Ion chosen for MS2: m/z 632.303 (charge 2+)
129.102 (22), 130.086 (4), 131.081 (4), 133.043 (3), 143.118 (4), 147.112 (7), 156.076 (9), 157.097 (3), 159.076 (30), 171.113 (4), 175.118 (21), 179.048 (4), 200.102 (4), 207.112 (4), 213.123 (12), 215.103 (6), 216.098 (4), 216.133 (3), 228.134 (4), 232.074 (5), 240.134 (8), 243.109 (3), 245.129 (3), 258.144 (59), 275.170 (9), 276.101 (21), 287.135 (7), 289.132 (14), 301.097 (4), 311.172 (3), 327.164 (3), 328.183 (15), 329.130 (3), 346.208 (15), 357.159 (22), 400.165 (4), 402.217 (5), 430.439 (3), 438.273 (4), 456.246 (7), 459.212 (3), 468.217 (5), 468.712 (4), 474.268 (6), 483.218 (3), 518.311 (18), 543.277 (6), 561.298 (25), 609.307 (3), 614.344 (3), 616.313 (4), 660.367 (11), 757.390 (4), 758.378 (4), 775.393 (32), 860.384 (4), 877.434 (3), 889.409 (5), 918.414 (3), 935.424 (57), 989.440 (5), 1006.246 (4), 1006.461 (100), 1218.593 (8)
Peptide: TGVAC[+57.0215]S[+27.9949]VSQAQK
Probability correct: 0.90
Molecular formula: C50H86N16O20S
Calculated monoisotopic mass: 1262.5925 Da
Share of listed intensity explained: 66%
Bonds covered: 10 of 11
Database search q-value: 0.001
Stretches of unproven order: T1-G2
What each peak is: 1006.461 [y(9)], 258.144 [b(3)], 935.424 [y(8)], 775.393 [y(7)], 159.076 [b(2)], 561.298 [y(5)], 129.102 [y(1)-H2O], 346.208 [y(3)], 660.367 [y(6)], 275.170 [y(2)], 240.134 [b(3)-H2O], 147.112 [y(1)], 287.135 [internal SQA], 215.103 [internal S[+27.9949]V], 474.268 [y(4)], 989.440 [b(10)], 232.074 [internal AC[+57.0215]], 468.217 [y(8)++], 130.086 [y(1)-NH3], 216.098 [internal SQ], 228.134 [internal GVA], 757.390 [y(7)-H2O], 131.081 [a(2)], 143.118 [internal VA-CO], 200.102 [internal QA], 171.113 [internal VA], 157.097 [internal GV], 459.212 [y(8)-H2O++], 311.172 [b(4)-H2O], 133.043 [immonium C(cam)]

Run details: Species: Mus musculus. Recorded for this sample: strain: EGFP-SSC cell line; material: spermatogonial stem cell lysate; treatment: H3K9me2 peptide bait; time: 48 h differentiation co-culture; extract: biotin-streptavidin peptide pull-down, on-bead digest. The proteins underwent trypsin digestion. Measured on Orbitrap Fusion Lumos. Charge deconvolution was applied to those fragments whose charge was readable.